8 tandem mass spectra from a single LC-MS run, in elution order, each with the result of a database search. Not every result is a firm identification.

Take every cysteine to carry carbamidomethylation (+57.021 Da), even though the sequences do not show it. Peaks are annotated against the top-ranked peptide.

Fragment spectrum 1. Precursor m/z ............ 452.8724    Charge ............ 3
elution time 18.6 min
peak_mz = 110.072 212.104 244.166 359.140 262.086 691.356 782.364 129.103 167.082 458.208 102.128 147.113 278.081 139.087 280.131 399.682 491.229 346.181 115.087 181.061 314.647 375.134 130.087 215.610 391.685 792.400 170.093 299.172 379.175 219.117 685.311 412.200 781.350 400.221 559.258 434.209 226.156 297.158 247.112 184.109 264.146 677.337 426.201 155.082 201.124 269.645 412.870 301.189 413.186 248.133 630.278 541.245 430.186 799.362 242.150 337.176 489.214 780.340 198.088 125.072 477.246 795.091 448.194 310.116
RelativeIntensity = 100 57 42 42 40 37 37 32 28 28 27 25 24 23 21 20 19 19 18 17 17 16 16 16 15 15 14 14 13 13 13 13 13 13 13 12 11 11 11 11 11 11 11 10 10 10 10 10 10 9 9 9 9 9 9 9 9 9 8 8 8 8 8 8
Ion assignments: nothing assigned
Suggested sequence: unassigned

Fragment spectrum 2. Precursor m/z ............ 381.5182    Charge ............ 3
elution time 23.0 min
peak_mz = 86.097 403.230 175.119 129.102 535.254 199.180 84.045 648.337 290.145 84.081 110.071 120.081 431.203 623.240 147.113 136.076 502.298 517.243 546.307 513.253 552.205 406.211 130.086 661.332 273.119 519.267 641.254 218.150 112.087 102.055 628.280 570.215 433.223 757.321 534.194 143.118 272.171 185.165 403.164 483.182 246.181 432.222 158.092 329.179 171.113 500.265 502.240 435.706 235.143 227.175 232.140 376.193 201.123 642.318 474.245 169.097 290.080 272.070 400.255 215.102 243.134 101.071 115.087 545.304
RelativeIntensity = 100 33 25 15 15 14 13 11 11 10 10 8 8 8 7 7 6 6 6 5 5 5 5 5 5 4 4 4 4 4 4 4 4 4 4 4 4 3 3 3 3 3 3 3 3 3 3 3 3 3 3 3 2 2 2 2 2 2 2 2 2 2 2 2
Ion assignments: nothing assigned
Suggested sequence: no reliable match

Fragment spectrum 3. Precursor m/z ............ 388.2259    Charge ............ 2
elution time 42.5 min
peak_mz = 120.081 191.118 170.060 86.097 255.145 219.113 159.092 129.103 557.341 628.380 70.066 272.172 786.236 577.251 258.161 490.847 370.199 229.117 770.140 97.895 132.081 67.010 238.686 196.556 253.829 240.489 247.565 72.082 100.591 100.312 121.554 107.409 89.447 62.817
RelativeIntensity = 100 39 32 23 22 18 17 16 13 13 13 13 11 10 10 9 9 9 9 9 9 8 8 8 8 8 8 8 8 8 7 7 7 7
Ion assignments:
  272.172 y2
  557.341 y5
  628.380 y6
  219.113 b2
  255.145 y2-NH3
  191.118 a2
  70.066 immonium P
  86.097 immonium L/I
  120.081 immonium F
Suggested sequence: FAATIPR
Posterior probability: 50%
Lower-ranked matches: none

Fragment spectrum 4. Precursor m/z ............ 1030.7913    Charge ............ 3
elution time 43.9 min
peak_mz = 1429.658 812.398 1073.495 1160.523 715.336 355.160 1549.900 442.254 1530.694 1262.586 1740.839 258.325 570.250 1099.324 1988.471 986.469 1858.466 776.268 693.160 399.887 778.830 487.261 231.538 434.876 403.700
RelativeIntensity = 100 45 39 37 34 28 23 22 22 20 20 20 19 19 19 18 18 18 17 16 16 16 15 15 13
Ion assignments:
  812.398 b6
  1429.658 b11
Suggested sequence: VCIYIYVCVCVCVCVCVCVCVFSL
Posterior probability: 50%
Lower-ranked matches: none

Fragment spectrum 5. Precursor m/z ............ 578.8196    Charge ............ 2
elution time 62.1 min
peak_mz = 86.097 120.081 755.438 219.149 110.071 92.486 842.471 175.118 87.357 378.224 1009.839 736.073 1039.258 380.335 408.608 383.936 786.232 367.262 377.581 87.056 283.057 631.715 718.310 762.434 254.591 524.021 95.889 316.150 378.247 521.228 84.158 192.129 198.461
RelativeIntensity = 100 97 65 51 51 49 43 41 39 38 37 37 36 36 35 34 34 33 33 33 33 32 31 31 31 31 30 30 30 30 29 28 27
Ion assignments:
  175.118 y1
  755.438 y7
  378.224 y7++
  842.471 y8
  86.097 immonium L/I
  87.056 immonium N
Suggested sequence: LSNSPLGEALR
Posterior probability: 75%
Lower-ranked matches: none

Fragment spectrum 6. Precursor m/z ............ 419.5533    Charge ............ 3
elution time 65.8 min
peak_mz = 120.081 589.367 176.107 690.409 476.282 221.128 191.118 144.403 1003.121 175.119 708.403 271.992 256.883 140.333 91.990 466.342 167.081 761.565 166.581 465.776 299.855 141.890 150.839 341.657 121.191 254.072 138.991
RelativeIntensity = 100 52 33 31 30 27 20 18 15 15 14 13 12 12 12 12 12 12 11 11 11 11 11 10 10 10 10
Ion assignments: nothing assigned
Suggested sequence: no confident match

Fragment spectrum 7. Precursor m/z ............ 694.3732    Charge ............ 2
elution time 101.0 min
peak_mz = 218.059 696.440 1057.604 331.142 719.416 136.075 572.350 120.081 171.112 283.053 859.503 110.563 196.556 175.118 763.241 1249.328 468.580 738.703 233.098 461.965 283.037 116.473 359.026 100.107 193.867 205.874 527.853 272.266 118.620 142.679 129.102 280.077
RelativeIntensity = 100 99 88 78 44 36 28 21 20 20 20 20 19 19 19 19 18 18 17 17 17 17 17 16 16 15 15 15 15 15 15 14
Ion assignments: nothing assigned
Suggested sequence: no reliable match

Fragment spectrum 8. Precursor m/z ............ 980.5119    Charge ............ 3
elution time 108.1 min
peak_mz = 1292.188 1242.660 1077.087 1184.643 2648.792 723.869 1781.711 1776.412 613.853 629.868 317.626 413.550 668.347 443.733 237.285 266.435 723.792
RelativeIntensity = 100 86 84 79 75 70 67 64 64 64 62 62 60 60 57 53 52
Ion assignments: nothing assigned
Suggested sequence: unassigned

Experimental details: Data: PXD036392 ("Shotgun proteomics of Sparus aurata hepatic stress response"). The sample comes from Sparus aurata. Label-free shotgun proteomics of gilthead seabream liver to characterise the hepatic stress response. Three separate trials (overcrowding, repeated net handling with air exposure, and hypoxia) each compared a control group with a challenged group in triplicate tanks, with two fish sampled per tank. Experimental condition: material: liver; trial: overcrowding; time: 54 days. Protein digestion was performed with trypsin. Instrument = Q Exactive.